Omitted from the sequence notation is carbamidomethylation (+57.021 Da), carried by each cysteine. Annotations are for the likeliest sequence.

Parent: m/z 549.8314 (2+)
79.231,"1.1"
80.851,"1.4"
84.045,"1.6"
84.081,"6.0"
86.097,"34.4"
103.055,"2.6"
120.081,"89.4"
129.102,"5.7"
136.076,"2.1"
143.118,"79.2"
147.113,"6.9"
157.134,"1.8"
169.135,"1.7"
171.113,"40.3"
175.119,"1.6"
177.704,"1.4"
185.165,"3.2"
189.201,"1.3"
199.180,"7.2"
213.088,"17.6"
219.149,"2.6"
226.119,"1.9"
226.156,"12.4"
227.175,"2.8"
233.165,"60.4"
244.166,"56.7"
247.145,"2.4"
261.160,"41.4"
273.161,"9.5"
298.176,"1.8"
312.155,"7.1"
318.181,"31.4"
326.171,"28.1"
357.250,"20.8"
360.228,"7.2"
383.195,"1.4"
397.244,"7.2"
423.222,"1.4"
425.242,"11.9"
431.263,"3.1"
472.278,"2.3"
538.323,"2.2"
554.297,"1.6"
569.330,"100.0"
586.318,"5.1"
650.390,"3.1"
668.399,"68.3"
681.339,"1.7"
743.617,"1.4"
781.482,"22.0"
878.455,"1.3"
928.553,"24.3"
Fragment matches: y1 (147.113) | y2 (244.166) | y3 (357.250) | y4 (472.278) | y5 (569.330) | y6 (668.399) | y7 (781.482) | y8 (928.553) | b2 (171.113) | b3 (318.181) | b4 (431.263) | y1-H2O (129.102) | y2-H2O (226.156) | y6-H2O (650.390) | a2 (143.118) | int PD (213.088) | int VF-CO (219.149) | int FI-CO (233.165) | int VF (247.145) | int FI (261.160) | int VPD (312.155) | int PDL (326.171) | int VFI (360.228) | int PDLP (423.222) | int IVPD (425.242) | immonium K-NH3 (84.081) | immonium L/I (86.097) | immonium F (120.081)
Ranking: {"AVFIVPDLPK": 0.99}
Mods: none | Chemical formula: C54H87N11O13 | Precursor error: -0.2 ppm | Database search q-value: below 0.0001 | Protein's organism: Verticillium dahliae | Measured neutral mass: 1097.648 Da

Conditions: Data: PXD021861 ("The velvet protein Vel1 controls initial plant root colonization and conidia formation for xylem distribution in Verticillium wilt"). Sample organism: Verticillium dahliae JR2. Conditions of this sample: strain: JR2; material: mycelium; medium: potato dextrose medium; time: 72 h growth; extract: GFP-Trap affinity pull-down. Protease used: trypsin. Measured on Q Exactive HF. Fragment peaks have been charge-reduced to 1+ wherever their charge could be determined.